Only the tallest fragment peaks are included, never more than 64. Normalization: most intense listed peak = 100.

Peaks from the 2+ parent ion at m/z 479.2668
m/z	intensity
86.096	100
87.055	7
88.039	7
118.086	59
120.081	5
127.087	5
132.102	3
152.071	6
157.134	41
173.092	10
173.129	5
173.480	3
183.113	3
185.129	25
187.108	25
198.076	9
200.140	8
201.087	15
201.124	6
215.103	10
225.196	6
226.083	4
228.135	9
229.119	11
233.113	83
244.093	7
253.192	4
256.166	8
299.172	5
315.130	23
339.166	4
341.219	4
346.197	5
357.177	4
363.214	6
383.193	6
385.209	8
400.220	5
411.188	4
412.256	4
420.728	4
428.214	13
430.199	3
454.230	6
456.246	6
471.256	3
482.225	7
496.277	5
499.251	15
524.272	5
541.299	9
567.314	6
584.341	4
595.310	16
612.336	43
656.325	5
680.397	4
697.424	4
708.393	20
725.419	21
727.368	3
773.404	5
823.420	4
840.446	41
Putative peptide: AIAENLLDV
Assignment confidence: 99%
Next best: none in contention
Modified residues: none
Elemental formula: C42H72N10O15
Calculated mass: 956.5179 Da
Precursor mass error: +1.2 ppm
Matched intensity: 81%
From protein: Protein ELYS (AHCTF1, Q8WYP5)
Location: 1667-1675
Organism: Homo sapiens
Ion assignments: {"imm L/I": 86.096, "y(2)": 233.113, "y(1)": 118.086, "b(6)": 612.336, "a(2)": 157.134, "b(8)": 840.446, "b(2)": 185.129, "int(AEN)": 315.130, "b(7)": 725.419, "b(7)-NH3": 708.393, "b(6)-NH3": 595.310, "b(5)": 499.251, "int(AE)": 201.087, "int(IAEN)": 428.214, "int(LD)": 229.119, "y(2)-H2O": 215.103, "int(AE-CO)": 173.092, "int(NL)": 228.135, "int(NL-CO)": 200.140, "b(3)": 256.166, "b(4)": 385.209, "b(5)-NH3": 482.225, "int(EN)": 244.093, "imm N": 87.055, "imm D": 88.039, "int(LD-CO)": 201.124, "int(NLLD)": 456.246, "y(3)": 346.197, "y(7)": 773.404, "int(ENL)": 357.177, "int(NLL)": 341.219, "a(7)": 697.424, "a(6)": 584.341, "b(8)-NH3": 823.420, "int(EN-H2O)": 226.083, "int(ENL-H2O)": 339.166, "a(5)": 471.256}

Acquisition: Sample origin: Homo sapiens. Recorded for this sample: run type: fraction series; strain: SK-N-MC expressing HLA-A*02:01; material: cells; health: Ewing sarcoma; treatment: interferon gamma; dose: 100 IU/mL; time: 24 h; extract: HLA class I peptides (bb7.2 immunoprecipitation); fraction: 5. These are peptides measured without any protease digest. MS/MS on Orbitrap Fusion, fragmentation by HCD.